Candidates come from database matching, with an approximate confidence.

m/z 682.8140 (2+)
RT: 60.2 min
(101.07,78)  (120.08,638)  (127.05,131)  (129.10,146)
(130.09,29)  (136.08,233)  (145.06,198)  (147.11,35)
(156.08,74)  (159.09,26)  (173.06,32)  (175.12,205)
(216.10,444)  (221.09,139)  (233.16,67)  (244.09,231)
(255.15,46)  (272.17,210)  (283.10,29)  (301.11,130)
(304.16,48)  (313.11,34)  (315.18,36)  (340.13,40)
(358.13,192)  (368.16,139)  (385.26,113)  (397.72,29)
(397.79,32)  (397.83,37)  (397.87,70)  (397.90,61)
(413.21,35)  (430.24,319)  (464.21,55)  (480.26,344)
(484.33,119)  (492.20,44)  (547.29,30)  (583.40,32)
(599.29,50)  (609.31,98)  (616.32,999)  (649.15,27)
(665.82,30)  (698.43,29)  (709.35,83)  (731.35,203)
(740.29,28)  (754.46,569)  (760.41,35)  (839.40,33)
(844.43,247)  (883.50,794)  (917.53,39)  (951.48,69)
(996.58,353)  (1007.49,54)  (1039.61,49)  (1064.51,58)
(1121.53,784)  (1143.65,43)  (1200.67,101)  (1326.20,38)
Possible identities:
#1 [Carbamidomethyl]-DAGGYIDWPTGR - moderate
#2 D[Carbamidomethyl]AGGYIDWPTGR - very low
The fragments leave the site open.
Measured neutral mass: 1363.613 Da
Peak annotations for the leading candidate:
175.12 → y(1)
430.24 → y(4)
616.32 → y(5)
731.35 → y(6)
844.43 → y(7)
1007.49 → y(8)
1064.51 → y(9)
1121.53 → y(10)
173.06 → b(1)
244.09 → b(2)
301.11 → b(3)
358.13 → b(4)
315.18 → y(3)-H2O
413.21 → y(4)-NH3
599.29 → y(5)-NH3
283.10 → b(3)-H2O
340.13 → b(4)-H2O
145.06 → a(1)
216.10 → a(2)
221.09 → int. GY
136.08 → immonium Y
159.09 → immonium W

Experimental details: Sample from Schistosoma mansoni. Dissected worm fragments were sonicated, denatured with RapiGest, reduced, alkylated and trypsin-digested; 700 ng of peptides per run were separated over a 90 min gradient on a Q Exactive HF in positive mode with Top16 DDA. Experimental condition: material: esophageal fragment of adult worm; time: adult, 45 days after mouse infection. Enzyme: trypsin. The peptides were measured on Q Exactive HF.